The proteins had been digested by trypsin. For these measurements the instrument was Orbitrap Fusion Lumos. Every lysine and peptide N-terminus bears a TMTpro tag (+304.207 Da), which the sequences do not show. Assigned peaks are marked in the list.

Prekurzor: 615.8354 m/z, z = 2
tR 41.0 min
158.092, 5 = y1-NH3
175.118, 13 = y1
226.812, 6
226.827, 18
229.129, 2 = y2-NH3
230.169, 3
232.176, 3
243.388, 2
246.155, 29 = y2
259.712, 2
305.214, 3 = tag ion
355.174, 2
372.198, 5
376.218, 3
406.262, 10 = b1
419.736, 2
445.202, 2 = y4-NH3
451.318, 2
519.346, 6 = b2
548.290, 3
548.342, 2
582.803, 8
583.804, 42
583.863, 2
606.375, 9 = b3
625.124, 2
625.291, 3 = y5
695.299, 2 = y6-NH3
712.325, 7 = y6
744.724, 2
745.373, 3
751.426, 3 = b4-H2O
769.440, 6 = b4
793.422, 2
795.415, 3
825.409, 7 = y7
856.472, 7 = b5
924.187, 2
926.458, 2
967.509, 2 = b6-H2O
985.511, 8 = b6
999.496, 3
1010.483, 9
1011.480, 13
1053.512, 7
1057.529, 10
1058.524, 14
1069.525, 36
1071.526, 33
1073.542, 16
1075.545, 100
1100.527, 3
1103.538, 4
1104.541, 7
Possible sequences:
#1 TISYSEAR, secure, 99%
Chemical formula: C47[13C]7H88N12[15N]2O18
Calculated mass: 1229.6577 Da
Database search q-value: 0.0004
Observed mass: 1229.656 Da
Order taken from the database: none